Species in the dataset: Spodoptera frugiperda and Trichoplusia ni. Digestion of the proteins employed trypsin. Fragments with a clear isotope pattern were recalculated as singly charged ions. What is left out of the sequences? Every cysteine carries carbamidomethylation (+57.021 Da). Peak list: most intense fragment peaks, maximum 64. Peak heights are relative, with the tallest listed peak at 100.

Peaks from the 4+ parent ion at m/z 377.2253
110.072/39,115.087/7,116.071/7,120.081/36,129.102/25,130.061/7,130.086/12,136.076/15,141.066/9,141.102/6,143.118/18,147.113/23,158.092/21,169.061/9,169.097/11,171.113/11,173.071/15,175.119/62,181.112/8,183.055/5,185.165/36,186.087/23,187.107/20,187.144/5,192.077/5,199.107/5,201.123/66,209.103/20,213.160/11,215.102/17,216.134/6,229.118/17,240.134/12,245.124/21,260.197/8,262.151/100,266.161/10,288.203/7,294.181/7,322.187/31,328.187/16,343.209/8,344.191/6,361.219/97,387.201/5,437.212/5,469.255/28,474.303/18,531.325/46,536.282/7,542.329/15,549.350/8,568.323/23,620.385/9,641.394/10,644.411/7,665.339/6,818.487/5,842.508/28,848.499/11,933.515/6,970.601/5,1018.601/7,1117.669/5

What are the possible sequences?
- VDLAHKPTLGLVSR (prob. 99%)

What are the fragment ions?
y2 262.151; y3 361.219; internal-DL-28 201.123; y1 175.119; y5 531.325; imm. H 110.072; internal-LV-28 185.165; internal-LAH 322.187; y8 842.508; y2-17 245.124; y1-17 158.092; internal-AH 209.103; a2 187.107; internal-LG-28 143.118; y4 474.303; b2 215.102; internal-DL 229.118; b3 328.187; internal-LG 171.113; internal-LV 213.160; internal-HK 266.161; y3(2+) 181.112; y3-18 343.209; y6 644.411; b5 536.282; y3-17 344.191; y9 970.601; internal-DLAH 437.212; internal-PT 199.107

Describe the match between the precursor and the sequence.
Theory gives m/z 377.2254; the error is then -0.3 ppm.

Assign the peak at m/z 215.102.
The ion at m/z 215.102 is b2, corresponding to the first 2 residues (VD), charge 1+.

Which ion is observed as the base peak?
m/z 262.151 is identified as y2, representing the last 2 residues (SR), charge 1+.